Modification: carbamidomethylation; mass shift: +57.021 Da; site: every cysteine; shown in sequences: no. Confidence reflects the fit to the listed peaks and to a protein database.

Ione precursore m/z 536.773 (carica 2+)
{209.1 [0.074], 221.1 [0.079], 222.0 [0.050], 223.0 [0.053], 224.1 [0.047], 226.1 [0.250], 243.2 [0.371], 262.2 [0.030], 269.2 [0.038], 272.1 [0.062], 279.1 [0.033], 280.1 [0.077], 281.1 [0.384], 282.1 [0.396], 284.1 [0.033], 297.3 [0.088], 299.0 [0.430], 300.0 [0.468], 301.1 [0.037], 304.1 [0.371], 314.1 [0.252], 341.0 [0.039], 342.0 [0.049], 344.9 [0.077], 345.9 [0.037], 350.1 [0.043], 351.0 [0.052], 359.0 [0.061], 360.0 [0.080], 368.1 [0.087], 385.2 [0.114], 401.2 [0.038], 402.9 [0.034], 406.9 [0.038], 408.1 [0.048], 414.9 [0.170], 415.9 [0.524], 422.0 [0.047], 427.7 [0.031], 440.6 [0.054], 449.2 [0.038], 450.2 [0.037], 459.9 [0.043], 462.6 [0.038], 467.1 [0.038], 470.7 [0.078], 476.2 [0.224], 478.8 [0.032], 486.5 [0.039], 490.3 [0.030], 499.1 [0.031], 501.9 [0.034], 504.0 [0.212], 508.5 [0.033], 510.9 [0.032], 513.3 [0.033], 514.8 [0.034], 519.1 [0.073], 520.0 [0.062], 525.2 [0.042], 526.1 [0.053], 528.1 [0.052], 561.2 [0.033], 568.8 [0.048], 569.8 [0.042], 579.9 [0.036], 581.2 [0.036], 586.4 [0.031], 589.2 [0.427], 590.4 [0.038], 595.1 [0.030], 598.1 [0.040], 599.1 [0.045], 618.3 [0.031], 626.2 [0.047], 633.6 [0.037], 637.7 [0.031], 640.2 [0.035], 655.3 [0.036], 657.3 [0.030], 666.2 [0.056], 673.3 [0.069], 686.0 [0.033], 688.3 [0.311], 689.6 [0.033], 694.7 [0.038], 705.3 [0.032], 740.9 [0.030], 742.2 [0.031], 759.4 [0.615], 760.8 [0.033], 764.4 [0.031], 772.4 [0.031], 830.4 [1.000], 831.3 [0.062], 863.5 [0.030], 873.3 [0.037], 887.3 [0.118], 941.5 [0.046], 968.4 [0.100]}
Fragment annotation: b2-NH3 226.1 | b2 243.2 | y2 304.1 | b3 314.1 | b4-NH3 368.1 | b4 385.2 | y3-H2O 401.2 | y8++ 415.9 | y4 476.2 | y5 589.2 | y5 isotope 590.4 | y6 688.3 | y7 759.4 | y8 830.4 | y8 isotope 831.3 | y9-NH3 941.5
Possible sequences:
1. NQAAVIGDER (prob. 99%)
Modified residues: none | Formula: C43H73N15O17 | Calculated mass: 1071.5309 Da | Cleavages seen: 6 of 9 | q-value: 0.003 | Source protein: Exostosin-1 (EXT1, Q16394) | Termini: one end was not made by the enzyme | Residues whose order the peaks leave open: N1-Q2, G7-D8, E9-R10

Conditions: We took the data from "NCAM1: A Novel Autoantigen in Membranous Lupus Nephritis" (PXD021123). Source organism: Homo sapiens. Proteins were digested with trypsin. Acquisition details: instrument Orbitrap Fusion Lumos, fragmentation HCD. Expect fragment mass errors of up to 0.5 m/z.